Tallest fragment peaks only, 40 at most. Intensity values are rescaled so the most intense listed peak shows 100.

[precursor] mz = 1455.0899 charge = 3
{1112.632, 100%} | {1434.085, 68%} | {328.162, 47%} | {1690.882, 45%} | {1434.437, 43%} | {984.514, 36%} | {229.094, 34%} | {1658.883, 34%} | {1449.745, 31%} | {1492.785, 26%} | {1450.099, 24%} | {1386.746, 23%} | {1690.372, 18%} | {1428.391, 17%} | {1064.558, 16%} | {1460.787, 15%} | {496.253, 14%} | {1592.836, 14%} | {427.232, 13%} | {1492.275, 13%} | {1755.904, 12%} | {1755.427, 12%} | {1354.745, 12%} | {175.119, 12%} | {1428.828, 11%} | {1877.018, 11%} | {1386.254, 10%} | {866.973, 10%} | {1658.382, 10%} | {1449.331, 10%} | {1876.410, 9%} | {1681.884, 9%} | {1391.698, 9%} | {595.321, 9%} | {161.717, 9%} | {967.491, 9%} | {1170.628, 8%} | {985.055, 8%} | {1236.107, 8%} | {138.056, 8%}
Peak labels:
- 175.119: y1
- 967.491: y8
- 1064.558: y9
- 866.973: y15²⁺
- 985.055: y17²⁺
- 1112.632: y20²⁺
- 1386.254: y25²⁺
- 1492.275: y27²⁺
- 1690.372: y31²⁺
- 229.094: b2
- 328.162: b3
- 427.232: b4
- 984.514: b9
- 1386.746: y12-H2O
- 1658.382: y31-CH4SO²⁺
- 1681.884: y31-NH3²⁺
- 496.253: b5-H2O
- 595.321: b6-H2O
- 1492.785: y27²⁺ 13C
- 1658.883: y31-CH4SO²⁺ 13C
- 1690.882: y31²⁺ 13C
Call: NNVVSVNKEPVAEPDIM[+15.9949]ATN[+0.9840]GVVHVITNVLQPPANRPQER (probable, 85%)
Mods: oxidation on M17 and deamidation on N20
Molecular formula: C187H308N56O62S
Precursor mass error: +2.0 ppm
Bonds covered: 12 of 39
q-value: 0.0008
Protein match: Transforming growth factor-beta-induced protein ig-h3 (TGFBI, Q15582)
Protein's organism: Homo sapiens
Measured neutral mass: 4362.248 Da
Residues the ladder does not order: S5-E9, P10-E13, P14-D15, I16-N20, G21-V23, H24-V25, I26-Q31, P33-E39

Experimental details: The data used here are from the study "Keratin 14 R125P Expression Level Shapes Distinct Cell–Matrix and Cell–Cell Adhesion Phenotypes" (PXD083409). Sample: Homo sapiens. Recorded for this sample: material: integrin adhesion complexes from keratinocytes; time: 72 h culture; extract: DTBP-crosslinked integrin adhesion complex isolation, in-gel trypsin digestion. Cleavage enzyme: trypsin. The peptides were measured on Q Exactive HF.